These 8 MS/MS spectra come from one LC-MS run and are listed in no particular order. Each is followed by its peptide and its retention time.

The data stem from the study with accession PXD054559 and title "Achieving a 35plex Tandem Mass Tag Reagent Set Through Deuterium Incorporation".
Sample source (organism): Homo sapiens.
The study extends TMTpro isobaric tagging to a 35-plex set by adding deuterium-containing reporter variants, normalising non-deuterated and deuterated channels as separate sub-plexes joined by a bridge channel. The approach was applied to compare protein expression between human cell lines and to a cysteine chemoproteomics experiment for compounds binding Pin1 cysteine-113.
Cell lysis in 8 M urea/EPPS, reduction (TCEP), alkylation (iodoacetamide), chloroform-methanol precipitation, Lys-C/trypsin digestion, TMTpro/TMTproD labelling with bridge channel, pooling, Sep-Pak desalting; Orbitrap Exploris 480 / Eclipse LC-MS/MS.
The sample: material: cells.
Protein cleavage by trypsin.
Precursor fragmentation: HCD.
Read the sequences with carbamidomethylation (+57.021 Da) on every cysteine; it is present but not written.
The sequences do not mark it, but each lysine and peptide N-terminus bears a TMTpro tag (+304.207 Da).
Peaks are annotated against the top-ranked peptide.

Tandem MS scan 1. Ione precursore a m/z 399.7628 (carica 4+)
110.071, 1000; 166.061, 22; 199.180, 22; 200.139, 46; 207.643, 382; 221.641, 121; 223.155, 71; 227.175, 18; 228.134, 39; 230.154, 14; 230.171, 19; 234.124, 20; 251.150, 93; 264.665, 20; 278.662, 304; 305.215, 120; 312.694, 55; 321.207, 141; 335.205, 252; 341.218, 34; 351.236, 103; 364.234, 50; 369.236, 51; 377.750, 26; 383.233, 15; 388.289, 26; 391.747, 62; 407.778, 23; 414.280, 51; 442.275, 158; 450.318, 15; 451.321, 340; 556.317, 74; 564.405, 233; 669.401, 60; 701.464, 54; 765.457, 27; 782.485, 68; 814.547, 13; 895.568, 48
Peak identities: y1+ +K 451.321, y2+ +L 564.405, y3+ +H 701.464, y3++ 351.236, y4+ +L 814.547, y4++ 407.778, b1+ +H 442.275, b1++ 221.641, b2+ +N 556.317, b2++ 278.662, b3+ +L 669.401, b3++ 335.205, b4+ +L 782.485, b4++ 391.747, b5+ +L 895.568, b4-NH3+ 765.457, b4-NH3++ 383.233, a1+ 414.280, LL-CO internal 199.180, NL-CO internal 200.139, LH-CO internal 223.155, LL internal 227.175, NL internal 228.134, LH internal 251.150, NLL internal 341.218, LLH internal 364.234, imm. H 110.071, intact tag 305.215
Peptide: HNLLLHLK
Chance of being right: 0.99
Competing matches: n/a
tR = 41.4 min

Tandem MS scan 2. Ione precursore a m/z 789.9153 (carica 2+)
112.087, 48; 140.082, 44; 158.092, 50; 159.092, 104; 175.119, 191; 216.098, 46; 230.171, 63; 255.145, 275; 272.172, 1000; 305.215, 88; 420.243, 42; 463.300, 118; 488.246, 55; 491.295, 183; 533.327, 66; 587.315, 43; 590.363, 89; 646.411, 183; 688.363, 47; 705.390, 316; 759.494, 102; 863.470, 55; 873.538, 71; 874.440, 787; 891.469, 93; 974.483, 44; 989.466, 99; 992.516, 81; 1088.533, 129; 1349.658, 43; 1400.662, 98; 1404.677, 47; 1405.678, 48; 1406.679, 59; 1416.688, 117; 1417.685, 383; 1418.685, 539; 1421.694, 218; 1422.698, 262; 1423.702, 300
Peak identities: y1+ +R 175.119, y2+ +P 272.172, y4+ +SE 488.246, y5+ +V 587.315, y6+ +T 688.363, y7+ +W 874.440, y8+ +D 989.466, y9+ +V 1088.533, b1+ +W 491.295, b2+ +V 590.363, b3+ +D 705.390, b4+ +W 891.469, b5+ +T 992.516, y1-NH3+ 158.092, y2-NH3+ 255.145, a1+ 463.300, a4+ 863.470, imm. R-NH3 112.087, imm. W 159.092, intact tag 305.215
Peptide: WVDWTVSEPR
Chance of being right: 0.99
Competing matches: n/a
tR = 65.1 min

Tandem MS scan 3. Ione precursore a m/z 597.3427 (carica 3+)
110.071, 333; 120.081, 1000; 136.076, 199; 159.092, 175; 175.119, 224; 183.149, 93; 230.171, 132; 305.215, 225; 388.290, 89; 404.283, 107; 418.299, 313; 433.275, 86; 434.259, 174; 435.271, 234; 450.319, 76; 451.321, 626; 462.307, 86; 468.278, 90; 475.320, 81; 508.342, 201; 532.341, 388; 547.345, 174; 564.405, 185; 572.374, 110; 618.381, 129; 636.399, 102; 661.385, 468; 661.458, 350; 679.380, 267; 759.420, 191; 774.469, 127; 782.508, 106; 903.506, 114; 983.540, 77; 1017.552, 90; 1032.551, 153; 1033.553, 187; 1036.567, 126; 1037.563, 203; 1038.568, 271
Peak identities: y1+ +K 451.321, y2+ +G 508.342, y3+ +Q 636.399, b1+ +V 404.283, b2+ +A 475.320, b3+ +G 532.341, b4+ +M(+15.99) 679.380, imm. F 120.081, intact tag 305.215
Peptide: VAGM(+15.99)LQSFQGK
Chance of being right: 0.99
Competing matches: n/a
tR = 69.4 min

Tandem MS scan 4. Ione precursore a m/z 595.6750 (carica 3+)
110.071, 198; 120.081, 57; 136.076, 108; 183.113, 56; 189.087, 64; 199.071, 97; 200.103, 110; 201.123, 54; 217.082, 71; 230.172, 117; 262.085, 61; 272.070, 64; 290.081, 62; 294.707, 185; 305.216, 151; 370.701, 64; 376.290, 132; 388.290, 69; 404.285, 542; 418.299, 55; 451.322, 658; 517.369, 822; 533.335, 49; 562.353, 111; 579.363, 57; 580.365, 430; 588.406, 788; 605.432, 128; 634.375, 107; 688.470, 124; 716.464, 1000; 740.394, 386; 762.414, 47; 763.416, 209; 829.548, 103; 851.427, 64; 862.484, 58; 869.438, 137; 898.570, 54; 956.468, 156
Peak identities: y1+ +K 451.322, y2+ +E 580.365, y3+ +C 740.394, y3++ 370.701, y4+ +E 869.438, y5+ +S 956.468, b1+ +V 404.285, b2+ +I 517.369, b3+ +A 588.406, b4+ +Q 716.464, b5+ +L 829.548, y2-H2O+ 562.353, y4-H2O+ 851.427, b6-H2O+ 898.570, a1+ 376.290, a4+ 688.470, LS-H2O internal 183.113, SE-CO internal 189.087, SE-H2O internal 199.071, AQ internal 200.103, LS internal 201.123, SE internal 217.082, EC-CO internal 262.085, EC-H2O internal 272.070, EC internal 290.081, intact tag 305.216
Peptide: VIAQLSECEK
Chance of being right: 0.99
Competing matches: n/a
tR = 50.7 min

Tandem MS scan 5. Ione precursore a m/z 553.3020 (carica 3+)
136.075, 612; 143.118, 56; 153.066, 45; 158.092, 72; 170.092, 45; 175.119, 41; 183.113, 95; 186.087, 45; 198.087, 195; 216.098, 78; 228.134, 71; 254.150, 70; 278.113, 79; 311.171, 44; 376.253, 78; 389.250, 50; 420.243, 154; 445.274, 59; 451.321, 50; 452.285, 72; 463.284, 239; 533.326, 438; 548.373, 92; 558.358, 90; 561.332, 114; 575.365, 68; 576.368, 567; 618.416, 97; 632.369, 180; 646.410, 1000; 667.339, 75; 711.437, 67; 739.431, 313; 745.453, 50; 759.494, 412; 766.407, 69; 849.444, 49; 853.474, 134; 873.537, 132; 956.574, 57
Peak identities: y1+ +R 175.119, y3+ +IT 389.250, y5+ +YD 667.339, y6+ +V 766.407, b4+ 561.332, b5+ +A 632.369, b6+ +L 745.453, y1-NH3+ 158.092, y7-CH4SO+ 849.444, imm. Y 136.075
Peptide: GAAGALM(+15.99)VYDITR
Chance of being right: 0.98
Competing matches: n/a
tR = 65.1 min

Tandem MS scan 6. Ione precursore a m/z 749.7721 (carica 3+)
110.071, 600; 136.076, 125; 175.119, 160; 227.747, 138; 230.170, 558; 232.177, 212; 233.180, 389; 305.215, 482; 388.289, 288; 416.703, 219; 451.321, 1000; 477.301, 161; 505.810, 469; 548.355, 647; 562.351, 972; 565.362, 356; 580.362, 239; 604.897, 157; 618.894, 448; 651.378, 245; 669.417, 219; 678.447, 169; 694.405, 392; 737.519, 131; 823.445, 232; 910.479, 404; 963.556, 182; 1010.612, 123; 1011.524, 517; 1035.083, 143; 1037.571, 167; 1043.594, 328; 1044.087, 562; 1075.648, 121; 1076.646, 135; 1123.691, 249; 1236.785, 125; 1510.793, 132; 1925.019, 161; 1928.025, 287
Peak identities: y1+ +K 451.321, y2+ +E 580.362, y3+ +N 694.405, y4+ +E 823.445, y5+ +S 910.479, y6+ +T 1011.524, y11+ 1510.793, b1+ +K 737.519, b3++ +SE 477.301, b4+ +G 1010.612, b4++ 505.810, b5+ +L 1123.691, b5++ 562.351, b6+ +I 1236.785, b6++ 618.894, b7++ +T 669.417, intact tag 305.215
Peptide: KSEGLITSENEK
Chance of being right: 0.99
Competing matches: n/a
tR = 30.0 min

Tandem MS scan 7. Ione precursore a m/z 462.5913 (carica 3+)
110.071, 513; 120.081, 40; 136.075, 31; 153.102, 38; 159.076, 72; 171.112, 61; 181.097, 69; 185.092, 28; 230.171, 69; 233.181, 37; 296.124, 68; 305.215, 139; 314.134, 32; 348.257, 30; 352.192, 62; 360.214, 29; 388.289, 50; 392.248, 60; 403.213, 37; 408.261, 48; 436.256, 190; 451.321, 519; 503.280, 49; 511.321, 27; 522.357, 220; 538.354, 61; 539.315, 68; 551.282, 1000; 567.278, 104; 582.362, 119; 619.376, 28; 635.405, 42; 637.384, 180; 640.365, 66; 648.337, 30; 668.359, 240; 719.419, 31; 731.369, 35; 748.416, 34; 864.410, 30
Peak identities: y1+ +K 451.321, y2+ +A 522.357, y3+ +D 637.384, b1+ +M 436.256, b2+ +D 551.282, b3+ +P 648.337, b5+ +TD 864.410, y3-H2O+ 619.376, b4-H2O+ 731.369, a1+ 408.261, DPT-H2O internal 296.124, DPT internal 314.134, intact tag 305.215
Peptide: MDPTDAK
Chance of being right: 0.99
Competing matches: n/a
tR = 22.8 min

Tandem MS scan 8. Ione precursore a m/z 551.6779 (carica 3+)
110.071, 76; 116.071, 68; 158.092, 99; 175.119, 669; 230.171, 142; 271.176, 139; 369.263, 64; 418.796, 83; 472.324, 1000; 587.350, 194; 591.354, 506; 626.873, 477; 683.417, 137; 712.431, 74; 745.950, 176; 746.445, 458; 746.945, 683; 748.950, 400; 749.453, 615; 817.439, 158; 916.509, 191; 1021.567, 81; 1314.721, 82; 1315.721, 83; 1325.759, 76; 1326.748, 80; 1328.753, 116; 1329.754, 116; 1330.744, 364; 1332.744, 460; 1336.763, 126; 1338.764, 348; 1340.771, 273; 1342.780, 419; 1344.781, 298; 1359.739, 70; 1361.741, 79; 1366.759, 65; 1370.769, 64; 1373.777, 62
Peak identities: y1+ +R 175.119, y4+ +ALI 472.324, y5+ +D 587.350, y7+ +TE 817.439, y8+ +V 916.509, b1++ +K 369.263, b2++ +V 418.796, b5++ +TED 591.354, b6++ +A 626.873, b7++ +L 683.417, y1-NH3+ 158.092, y2-NH3+ 271.176
Peptide: KVTEDALIR
Chance of being right: 0.99
Competing matches: n/a
tR = 32.9 min